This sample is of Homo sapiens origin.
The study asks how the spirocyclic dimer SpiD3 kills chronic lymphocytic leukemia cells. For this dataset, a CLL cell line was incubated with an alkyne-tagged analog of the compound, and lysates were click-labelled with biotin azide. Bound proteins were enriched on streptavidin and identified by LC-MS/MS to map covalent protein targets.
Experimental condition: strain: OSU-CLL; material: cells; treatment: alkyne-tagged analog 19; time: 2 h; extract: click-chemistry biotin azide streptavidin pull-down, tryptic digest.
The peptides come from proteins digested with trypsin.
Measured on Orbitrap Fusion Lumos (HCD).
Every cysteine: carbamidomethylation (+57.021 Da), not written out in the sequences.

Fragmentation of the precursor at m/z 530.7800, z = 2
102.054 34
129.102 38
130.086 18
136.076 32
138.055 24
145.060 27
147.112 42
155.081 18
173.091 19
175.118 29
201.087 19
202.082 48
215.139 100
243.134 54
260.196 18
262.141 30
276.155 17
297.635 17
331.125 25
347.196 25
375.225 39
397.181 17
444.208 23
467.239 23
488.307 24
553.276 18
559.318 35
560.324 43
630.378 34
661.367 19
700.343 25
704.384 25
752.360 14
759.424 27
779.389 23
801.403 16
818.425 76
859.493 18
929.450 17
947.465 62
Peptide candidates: {"IENSELLDK": "99%"}
Precursor mass error: +0.6 ppm; Protein match: Zinc finger CCCH-type antiviral protein 1 (ZC3HAV1, Q7Z2W4); Position in protein: 762-770; Taxon: Homo sapiens
Interpreted peaks:
102.054: immonium E
129.102: y1-H2O
130.086: y1-NH3
147.112: y1
202.082: internal-NS
215.139: a2
243.134: b2
262.141: y2
331.125: internal-ENS
375.225: y3
444.208: b4
488.307: y4
704.384: y6
801.403: y7-NH3
818.425: y7
929.450: y8-H2O
947.465: y8